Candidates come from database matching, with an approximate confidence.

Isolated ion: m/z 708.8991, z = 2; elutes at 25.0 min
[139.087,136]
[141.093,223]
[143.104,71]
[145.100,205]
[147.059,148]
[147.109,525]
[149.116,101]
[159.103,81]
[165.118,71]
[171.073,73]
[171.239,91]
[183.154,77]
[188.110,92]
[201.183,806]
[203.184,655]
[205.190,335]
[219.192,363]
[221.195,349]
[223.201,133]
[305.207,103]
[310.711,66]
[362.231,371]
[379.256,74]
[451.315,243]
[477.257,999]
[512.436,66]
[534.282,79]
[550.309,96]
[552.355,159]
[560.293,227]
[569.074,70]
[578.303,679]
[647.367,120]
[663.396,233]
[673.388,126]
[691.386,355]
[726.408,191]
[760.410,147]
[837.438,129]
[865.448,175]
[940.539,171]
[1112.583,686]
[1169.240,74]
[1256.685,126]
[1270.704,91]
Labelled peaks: y1 451.32, y2 552.36, y3 726.41, y5 940.54, b1 362.23, b2 477.26, b3 578.30, b4 691.39, b3-H2O 560.29, a3 550.31, a4 663.40, tag ion 305.21
Putative peptide: [iTRAQ8plex]-GDTIC[Propionamide]TK[iTRAQ8plex] (prob. 0.90)
Elemental formula: C46[13C]14H105N15[15N]2O19S; Calculated mass: 1415.7904 Da; Precursor error: -4.7 ppm; Explained intensity: 37%; Cleavages seen: 6 of 6; Organism: Capra hircus; Order not fixed by the main ion series: none

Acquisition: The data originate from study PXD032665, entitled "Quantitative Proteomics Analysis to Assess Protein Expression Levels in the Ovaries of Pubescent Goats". The material is from Capra hircus. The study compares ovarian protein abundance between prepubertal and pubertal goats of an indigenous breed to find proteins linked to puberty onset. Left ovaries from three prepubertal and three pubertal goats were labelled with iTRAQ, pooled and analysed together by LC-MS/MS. Conditions of this sample: strain: Anhui white goat; material: ovary; itraq mix: prepubertal and pubertal ovaries. The peptides result from digestion with trypsin. Spectrometer: Q Exactive HF.